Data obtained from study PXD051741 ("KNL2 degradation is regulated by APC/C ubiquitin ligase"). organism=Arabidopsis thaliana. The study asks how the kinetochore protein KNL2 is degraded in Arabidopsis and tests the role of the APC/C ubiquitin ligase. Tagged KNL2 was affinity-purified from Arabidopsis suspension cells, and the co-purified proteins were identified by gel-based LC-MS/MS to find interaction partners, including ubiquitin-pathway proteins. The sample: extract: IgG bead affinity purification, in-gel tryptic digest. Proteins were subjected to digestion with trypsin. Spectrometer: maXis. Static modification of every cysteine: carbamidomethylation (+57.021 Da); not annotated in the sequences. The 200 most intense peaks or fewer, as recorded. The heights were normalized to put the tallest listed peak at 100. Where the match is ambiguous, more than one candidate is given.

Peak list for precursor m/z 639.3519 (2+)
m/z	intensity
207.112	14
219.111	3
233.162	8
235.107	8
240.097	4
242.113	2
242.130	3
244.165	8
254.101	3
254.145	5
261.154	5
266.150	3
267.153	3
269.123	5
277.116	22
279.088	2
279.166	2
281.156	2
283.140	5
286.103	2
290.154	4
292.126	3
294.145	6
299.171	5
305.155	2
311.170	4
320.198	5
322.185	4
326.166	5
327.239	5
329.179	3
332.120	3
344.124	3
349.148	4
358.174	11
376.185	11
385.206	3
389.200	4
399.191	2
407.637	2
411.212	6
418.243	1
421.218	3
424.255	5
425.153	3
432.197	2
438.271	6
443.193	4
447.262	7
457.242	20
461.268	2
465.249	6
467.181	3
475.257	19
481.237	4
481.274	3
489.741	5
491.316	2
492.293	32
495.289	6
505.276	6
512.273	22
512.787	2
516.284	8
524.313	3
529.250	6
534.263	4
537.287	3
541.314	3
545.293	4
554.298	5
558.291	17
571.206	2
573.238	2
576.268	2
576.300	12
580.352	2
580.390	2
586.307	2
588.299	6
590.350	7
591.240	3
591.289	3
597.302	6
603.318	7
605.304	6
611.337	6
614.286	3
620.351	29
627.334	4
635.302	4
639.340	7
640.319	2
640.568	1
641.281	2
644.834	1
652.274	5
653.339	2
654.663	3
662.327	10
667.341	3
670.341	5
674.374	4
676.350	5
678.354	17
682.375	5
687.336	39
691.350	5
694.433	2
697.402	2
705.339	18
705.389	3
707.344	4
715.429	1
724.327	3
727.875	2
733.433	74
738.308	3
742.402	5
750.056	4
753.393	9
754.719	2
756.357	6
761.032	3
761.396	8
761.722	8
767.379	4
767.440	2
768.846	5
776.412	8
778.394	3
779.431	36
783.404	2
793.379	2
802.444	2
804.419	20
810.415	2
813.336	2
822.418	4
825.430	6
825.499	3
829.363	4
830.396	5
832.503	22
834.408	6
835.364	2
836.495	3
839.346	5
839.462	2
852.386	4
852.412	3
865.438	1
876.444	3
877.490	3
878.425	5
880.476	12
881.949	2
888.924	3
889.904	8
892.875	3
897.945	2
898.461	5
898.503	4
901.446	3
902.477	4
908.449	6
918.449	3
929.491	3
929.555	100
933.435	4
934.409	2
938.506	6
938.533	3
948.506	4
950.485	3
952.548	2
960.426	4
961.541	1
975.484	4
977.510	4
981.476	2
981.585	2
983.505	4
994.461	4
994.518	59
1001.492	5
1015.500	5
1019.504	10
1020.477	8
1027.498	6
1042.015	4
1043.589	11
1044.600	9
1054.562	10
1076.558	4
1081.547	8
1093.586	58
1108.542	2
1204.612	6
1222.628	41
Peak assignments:
- y8, 929.555
- y6, 733.433
- y4, 492.293
- y5, 620.351
- y7, 832.503
- a2, 207.112
- y9, 1043.589
- y9 isotope, 1044.600
- b2, 235.107
- y5-NH3, 603.318
- b8-H2O, 825.430
- b9-H2O, 938.506
- internal PVIQG, 495.289
- internal PVIQ, 438.271
- internal IQG, 299.171
- internal NPVI, 424.255
- internal NPV, 311.170
- b3, 349.148
- y2, 322.185
- b3-NH3, 332.120
- y2-NH3, 305.155
- y3-NH3, 418.243
Sequence: AYNPVIQGLFR, probability 99%
Modifications: none
Calculated mass: 1276.6928 Da
Error: -2.8 ppm
Cleavages seen: 7 of 10
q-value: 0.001
Residues whose order the peaks leave open: A1-Y2, G8-L9, F10-R11